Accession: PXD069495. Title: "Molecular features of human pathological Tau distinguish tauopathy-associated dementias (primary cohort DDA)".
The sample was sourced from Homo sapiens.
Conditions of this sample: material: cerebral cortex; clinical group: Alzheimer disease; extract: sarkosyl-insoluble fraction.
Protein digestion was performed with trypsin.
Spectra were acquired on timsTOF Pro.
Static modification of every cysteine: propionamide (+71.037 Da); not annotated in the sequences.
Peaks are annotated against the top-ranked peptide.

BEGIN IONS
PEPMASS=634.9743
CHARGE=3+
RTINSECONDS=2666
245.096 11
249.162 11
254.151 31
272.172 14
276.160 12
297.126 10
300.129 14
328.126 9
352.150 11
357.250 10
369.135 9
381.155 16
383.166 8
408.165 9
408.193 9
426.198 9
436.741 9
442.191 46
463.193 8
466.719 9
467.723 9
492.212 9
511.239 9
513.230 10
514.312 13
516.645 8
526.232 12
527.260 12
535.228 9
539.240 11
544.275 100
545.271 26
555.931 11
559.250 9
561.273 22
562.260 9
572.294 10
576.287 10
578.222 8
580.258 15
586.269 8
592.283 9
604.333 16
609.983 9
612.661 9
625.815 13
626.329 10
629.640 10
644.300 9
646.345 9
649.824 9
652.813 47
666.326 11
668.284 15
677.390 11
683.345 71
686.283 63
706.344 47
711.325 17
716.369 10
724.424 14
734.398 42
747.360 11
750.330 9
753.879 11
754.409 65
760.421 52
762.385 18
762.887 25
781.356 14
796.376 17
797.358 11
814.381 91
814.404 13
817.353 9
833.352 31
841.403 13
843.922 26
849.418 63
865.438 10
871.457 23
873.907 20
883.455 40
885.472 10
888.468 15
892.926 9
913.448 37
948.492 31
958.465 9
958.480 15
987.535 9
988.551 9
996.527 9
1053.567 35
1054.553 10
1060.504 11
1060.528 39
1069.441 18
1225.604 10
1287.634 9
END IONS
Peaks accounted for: y_4 (514.312), y_6 +GY (734.398), y_7 +D (849.418), y_8 +V (948.492), y_10 +NY (1225.604), y_13^2 +INA (762.385), y_14^2 +Y (843.922), y_13-NH3^2 (753.879), y_15-NH3^2 (892.926), a_3 (352.150), y_13^2+i (762.887)
Proposed peptide: TDYINANYVDGYNRPK (confidence 0.90)
Modified residues: none
Elemental formula: C84H123N23O28
Precursor mass error: +5.4 ppm
Matched intensity: 14%
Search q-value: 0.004
Source protein: Receptor-type tyrosine-protein phosphatase zeta (PTPRZ1, P23471)
Protein positions: 1780-1795
Species: Homo sapiens
Peptide ends: one end was not made by the enzyme
Residues whose order the peaks leave open: T1-D2, I4-A6, N7-Y8, G11-Y12, N13-K16